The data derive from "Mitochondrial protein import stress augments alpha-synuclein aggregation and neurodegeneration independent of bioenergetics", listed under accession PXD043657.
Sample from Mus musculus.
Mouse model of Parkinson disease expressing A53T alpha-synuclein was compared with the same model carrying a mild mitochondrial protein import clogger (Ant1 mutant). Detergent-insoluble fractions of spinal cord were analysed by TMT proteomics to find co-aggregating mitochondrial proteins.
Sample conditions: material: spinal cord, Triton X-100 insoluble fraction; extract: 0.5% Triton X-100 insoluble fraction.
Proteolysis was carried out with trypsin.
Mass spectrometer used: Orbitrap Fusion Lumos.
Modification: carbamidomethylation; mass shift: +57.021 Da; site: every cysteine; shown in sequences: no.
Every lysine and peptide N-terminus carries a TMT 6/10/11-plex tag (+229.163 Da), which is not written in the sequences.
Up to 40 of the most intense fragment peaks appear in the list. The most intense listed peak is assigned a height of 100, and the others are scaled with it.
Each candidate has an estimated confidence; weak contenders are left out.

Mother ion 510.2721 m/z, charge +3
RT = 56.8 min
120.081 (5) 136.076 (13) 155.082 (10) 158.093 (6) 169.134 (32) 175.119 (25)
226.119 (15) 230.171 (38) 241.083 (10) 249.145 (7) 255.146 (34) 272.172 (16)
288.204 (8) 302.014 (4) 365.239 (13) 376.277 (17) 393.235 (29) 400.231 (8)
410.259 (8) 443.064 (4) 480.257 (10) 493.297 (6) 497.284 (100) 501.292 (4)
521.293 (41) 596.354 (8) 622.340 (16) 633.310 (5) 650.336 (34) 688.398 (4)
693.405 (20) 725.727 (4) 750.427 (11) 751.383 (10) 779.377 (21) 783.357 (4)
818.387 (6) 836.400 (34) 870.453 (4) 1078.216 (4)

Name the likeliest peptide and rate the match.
{"YQEEGPVPQPR": "99%"}

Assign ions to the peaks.
136.076 -> imm Y; 155.082 -> internal GP; 158.093 -> y1-NH3; 175.119 -> y1; 226.119 -> internal PQ; 230.171 -> intact tag; 249.145 -> y4(2+); 255.146 -> y2-NH3; 272.172 -> y2; 365.239 -> a1; 393.235 -> b1; 400.231 -> y3; 480.257 -> y4-NH3; 493.297 -> a2; 497.284 -> y4; 521.293 -> b2; 596.354 -> y5; 622.340 -> a3; 633.310 -> b3-NH3; 650.336 -> b3; 693.405 -> y6; 750.427 -> y7; 751.383 -> a4; 779.377 -> b4; 818.387 -> b5-H2O; 836.400 -> b5